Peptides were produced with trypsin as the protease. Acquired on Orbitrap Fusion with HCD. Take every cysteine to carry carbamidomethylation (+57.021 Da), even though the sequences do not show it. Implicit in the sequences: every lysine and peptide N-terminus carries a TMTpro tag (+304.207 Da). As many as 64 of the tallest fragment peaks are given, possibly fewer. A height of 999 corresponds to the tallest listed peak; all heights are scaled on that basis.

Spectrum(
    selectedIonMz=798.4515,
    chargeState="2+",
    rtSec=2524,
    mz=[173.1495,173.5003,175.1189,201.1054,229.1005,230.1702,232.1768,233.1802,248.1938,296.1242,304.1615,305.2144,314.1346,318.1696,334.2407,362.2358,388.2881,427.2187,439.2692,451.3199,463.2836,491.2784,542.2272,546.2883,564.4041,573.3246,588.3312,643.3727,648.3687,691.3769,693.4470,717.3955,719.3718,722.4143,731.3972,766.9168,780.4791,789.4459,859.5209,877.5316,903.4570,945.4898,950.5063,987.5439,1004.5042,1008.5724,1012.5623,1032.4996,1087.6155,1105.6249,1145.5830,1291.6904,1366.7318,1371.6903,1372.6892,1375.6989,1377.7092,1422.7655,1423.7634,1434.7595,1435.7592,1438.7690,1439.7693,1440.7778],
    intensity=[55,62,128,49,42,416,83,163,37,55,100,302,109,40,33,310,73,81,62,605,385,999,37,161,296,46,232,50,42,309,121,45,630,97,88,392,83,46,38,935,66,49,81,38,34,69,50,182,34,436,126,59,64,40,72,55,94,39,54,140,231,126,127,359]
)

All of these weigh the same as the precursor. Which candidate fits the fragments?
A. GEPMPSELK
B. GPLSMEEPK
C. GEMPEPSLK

Pick A, GEPMPSELK. Matched ions (b and y): 15 for A, 3 for B and 10 for C.

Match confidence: firm, 99%
What each peak is: 451.32 y1 +K, 564.40 y2 +L, 693.45 y3 +E, 780.48 y4 +S, 877.53 y5 +P, 439.27 y5 2+, 1008.57 y6 +M, 1105.62 y7 +P, 362.24 b1 +G, 491.28 b2 +E, 588.33 b3 +P, 719.37 b4 +M, 903.46 b6 +PS, 1032.50 b7 +E, 1145.58 b8 +L, 859.52 y5-H2O, 1087.62 y7-H2O, 334.24 a1, 463.28 a2, 691.38 a4, 1004.50 a7, 789.45 p-H2O 2+, 201.11 PM-CO internal, 229.10 PM internal, 296.12 PSE-H2O internal, 314.13 PSE internal, 427.22 PSEL internal, 542.23 PMPSE internal, 305.21 tag ion